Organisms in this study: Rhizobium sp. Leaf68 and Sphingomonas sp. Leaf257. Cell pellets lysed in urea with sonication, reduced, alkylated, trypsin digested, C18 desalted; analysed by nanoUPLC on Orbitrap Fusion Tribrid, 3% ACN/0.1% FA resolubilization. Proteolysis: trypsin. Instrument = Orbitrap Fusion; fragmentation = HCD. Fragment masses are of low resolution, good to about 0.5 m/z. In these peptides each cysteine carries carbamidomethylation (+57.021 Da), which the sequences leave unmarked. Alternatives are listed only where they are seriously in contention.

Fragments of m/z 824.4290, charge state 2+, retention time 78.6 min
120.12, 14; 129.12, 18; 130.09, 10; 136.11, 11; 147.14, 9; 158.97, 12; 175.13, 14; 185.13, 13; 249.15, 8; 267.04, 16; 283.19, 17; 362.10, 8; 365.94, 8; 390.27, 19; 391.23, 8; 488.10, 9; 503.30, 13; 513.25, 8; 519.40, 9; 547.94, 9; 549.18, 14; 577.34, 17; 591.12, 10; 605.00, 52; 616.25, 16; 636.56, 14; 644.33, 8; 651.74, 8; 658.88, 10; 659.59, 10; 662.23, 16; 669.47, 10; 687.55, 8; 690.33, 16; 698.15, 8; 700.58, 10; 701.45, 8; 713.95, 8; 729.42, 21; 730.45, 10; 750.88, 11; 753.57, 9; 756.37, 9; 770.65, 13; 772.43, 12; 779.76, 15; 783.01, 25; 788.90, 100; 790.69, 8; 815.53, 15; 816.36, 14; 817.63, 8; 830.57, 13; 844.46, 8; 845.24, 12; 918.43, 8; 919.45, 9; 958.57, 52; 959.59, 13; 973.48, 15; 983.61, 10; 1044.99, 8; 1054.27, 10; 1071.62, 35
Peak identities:
* 175.13 = y1
* 390.27 = y4
* 503.30 = y5
* 616.25 = y6
* 729.42 = y7
* 844.46 = y8
* 958.57 = y9
* 1071.62 = y10
* 605.00 = y11 2+
* 669.47 = y12 2+
* 750.88 = y13 2+
* 577.34 = b4
* 690.33 = b5
* 919.45 = b7
* 283.19 = a2
* 549.18 = a4
* 815.53 = precursor-H2O 2+
* 136.11 = imm. Y
* 730.45 = y7 isotope
* 959.59 = y9 isotope
Candidates, best first: {"FYEHLNDLLLSGAR": 0.99}
Modified residues: none
Chemical formula: C75H114N20O22
Precursor error: +1.1 ppm
Explained intensity: 40%
Bonds covered: 11 of 13
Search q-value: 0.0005
Source protein: 6,7-dimethyl-8-ribityllumazine synthase (ribH, A0ABU5LR27)
Residues: 11-24
Residues the ladder does not order: S11-A13